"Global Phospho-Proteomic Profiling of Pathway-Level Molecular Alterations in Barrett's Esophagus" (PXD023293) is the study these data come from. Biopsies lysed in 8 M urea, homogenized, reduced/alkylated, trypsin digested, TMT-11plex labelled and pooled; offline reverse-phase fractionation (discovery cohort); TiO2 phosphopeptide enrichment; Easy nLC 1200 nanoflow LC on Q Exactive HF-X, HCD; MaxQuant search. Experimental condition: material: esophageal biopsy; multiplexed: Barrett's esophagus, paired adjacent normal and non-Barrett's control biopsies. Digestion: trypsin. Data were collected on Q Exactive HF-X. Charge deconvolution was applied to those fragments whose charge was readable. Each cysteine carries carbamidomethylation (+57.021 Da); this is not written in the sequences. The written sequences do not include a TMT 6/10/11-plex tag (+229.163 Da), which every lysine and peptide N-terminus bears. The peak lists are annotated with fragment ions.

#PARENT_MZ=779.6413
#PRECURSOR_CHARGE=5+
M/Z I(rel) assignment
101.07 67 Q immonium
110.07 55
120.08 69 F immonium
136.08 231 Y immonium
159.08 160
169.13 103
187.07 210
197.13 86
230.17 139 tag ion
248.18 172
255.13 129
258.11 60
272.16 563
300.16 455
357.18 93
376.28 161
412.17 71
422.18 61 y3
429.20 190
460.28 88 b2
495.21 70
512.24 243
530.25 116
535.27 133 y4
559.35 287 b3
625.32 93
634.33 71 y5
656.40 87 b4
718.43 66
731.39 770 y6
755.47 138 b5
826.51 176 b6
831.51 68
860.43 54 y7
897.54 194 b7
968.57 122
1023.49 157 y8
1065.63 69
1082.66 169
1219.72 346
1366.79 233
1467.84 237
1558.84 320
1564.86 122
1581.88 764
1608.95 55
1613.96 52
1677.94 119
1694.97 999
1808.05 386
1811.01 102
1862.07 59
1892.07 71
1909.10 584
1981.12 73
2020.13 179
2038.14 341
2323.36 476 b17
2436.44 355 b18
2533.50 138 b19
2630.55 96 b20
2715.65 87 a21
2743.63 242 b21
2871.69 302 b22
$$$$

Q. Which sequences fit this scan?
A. MVVPVAALFTPLKERPDLPPIQYEPVLCSR - near certain, 99%

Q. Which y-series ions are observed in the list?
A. y3, y4, y5, y6, y7 and y8.

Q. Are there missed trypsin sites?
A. 1: after K13.

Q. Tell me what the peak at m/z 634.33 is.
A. Identity of m/z 634.33: y5 - the last 5 residues (VLCSR), charge 1+.

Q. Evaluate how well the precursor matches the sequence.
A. m/z calculated: 779.6416. Resulting error: -0.4 ppm.